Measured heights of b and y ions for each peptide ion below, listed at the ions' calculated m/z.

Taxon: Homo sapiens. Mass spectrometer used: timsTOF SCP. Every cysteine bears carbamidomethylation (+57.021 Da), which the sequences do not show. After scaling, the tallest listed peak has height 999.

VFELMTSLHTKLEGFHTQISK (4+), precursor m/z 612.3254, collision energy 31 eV
147.11 76 y1+
247.14 974 b2+
376.19 923 b3+
430.73 999 y7++
475.29 152 y4+
576.34 517 y5+
713.39 457 y6+
860.46 415 y7+
913.99 948 y16++
917.48 787 y8+
1036.05 965 y18++
1046.53 652 y9+

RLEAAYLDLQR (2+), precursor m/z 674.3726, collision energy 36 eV
270.19 166 b2+
399.24 617 b3+
416.26 999 y3+
470.27 234 b4+
531.29 198 y4+
541.31 180 b5+
644.37 39 y5+
704.37 213 b6+
807.44 289 y6+
817.46 112 b7+
878.47 125 y7+
932.48 205 b8+
949.51 276 y8+
1045.57 268 b9+
1173.63 325 b10+
1191.64 143 y10+

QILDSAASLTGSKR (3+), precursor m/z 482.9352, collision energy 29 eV
224.14 246 y4++
274.66 428 y5++
331.20 342 y6++
374.72 355 y7++
390.25 309 y3+
410.24 674 y8++
445.76 282 y9++
447.27 680 y4+
470.26 359 b4+
489.27 777 y10++
546.79 275 y11++
548.32 999 y5+
557.29 325 b5+
603.33 571 y12++
628.33 70 b6+
661.40 309 y6+
699.37 212 b7+
748.43 485 y7+
786.40 103 b8+
819.47 485 y8+
890.51 66 y9+
977.54 398 y10+
1092.56 166 y11+

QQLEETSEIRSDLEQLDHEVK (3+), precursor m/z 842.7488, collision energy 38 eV
499.25 737 b4+
512.28 655 y4+
555.79 745 y9++
607.80 74 b10++
729.34 802 b6+
791.42 999 y13++
949.98 819 y16++
950.47 729 b16++
1014.50 811 y17++
1135.56 786 y19++
1468.74 524 y12+